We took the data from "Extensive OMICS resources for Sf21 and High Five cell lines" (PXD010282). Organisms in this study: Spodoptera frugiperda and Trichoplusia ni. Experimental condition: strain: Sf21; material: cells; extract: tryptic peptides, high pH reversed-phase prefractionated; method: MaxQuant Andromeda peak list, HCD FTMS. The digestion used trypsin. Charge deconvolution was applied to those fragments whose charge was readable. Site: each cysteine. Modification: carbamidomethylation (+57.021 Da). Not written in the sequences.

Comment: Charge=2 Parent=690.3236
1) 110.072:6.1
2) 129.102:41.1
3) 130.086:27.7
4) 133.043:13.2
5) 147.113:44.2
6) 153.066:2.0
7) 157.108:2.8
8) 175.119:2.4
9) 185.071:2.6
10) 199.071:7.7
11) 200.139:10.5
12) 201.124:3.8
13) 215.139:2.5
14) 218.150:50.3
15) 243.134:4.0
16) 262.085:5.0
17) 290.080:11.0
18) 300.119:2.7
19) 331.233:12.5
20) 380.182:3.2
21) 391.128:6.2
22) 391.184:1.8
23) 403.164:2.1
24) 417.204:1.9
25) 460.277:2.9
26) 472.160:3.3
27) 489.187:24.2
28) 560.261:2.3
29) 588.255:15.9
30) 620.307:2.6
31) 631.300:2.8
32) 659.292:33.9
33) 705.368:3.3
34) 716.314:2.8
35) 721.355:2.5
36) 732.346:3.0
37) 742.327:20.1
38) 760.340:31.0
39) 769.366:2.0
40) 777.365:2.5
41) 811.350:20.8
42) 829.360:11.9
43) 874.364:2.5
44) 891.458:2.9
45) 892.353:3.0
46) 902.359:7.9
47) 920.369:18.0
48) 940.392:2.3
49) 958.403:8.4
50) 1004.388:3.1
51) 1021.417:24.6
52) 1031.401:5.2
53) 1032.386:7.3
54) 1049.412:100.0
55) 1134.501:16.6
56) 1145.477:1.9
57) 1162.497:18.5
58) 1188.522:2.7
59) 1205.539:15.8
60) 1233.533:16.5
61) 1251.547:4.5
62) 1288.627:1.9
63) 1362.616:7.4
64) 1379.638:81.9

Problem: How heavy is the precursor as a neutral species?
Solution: Multiplying (m/z − 1.00728) by 2 gives a neutral mass of 1378.633 Da.

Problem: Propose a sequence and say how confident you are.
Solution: RGCDVATCEIAK [firm, 99%]

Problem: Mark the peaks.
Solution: [(129.102, "y1-H2O"), (130.086, "y1-NH3"), (133.043, "C(cam) immonium"), (147.113, "y1"), (200.139, "y2-H2O"), (201.124, "y2-NH3"), (215.139, "int(EI-CO)"), (218.150, "y2"), (243.134, "int(EI)"), (262.085, "int(TC)"), (290.080, "int(CE)"), (331.233, "y3"), (391.128, "int(TCE)"), (403.164, "int(CEI)"), (460.277, "y4"), (472.160, "b4-NH3"), (489.187, "b4"), (560.261, "a5"), (588.255, "b5"), (620.307, "y5"), (631.300, "a6"), (659.292, "b6"), (721.355, "y6"), (732.346, "a7"), (742.327, "b7-H2O"), (760.340, "b7"), (891.458, "y8"), (902.359, "b8-H2O"), (920.369, "b8"), (1021.417, "a9"), (1031.401, "b9-H2O"), (1032.386, "b9-NH3"), (1049.412, "b9"), (1134.501, "a10"), (1145.477, "b10-NH3"), (1162.497, "b10"), (1205.539, "a11"), (1233.533, "b11"), (1379.638, "precursor")]

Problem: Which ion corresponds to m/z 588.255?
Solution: m/z 588.255 is identified as b5, representing the first 5 residues (RGCDV), charge 1+.

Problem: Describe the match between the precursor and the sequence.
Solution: The error is -0.5 ppm relative to the theoretical m/z of 690.3239.

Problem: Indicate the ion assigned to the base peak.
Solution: m/z: 1049.412 | Ion: b9 | Description: the first 9 residues (RGCDVATCE), charge 1+